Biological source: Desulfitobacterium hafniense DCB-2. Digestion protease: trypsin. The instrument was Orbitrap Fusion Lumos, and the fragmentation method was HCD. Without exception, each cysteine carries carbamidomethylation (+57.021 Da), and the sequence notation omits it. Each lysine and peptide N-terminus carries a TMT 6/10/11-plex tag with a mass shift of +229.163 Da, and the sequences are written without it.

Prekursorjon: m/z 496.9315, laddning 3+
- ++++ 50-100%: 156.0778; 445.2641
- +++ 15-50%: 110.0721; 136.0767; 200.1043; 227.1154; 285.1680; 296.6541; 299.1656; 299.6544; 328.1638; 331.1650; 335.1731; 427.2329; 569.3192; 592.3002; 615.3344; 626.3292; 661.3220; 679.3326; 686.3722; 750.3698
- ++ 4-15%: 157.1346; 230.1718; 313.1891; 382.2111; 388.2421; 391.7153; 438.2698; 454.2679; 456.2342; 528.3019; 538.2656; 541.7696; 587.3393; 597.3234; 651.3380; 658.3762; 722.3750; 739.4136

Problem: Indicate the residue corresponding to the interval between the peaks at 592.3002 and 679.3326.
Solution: Taking the difference yields 87.0324, in agreement with serine (S), residue mass 87.0320.

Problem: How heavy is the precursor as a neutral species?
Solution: 1487.773 Da, from (m/z − 1.00728) × 3.

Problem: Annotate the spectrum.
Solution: 110.0721 (imm H); 156.0778 (y1); 200.1043 (internal AQ); 227.1154 (y2); 230.1718 (cleaved tag); 313.1891 (internal LAQ); 328.1638 (y3); 388.2421 (b2); 427.2329 (y4); 445.2641 (b3); 528.3019 (b4-CH4SO); 538.2656 (y5-NH3); 592.3002 (b4); 615.3344 (b5-CH4SO); 626.3292 (y6); 651.3380 (a5); 661.3220 (b5-H2O); 679.3326 (b5); 686.3722 (b6-CH4SO); 722.3750 (a6); 739.4136 (y7); 750.3698 (b6)

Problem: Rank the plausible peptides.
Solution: GTGM(+15.99)SALAQVTAH
Estimated probability: 0.99

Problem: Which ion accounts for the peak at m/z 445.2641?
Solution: You are looking at b3 at m/z 445.2641, which corresponds to the first 3 residues (GTG), charge 1+.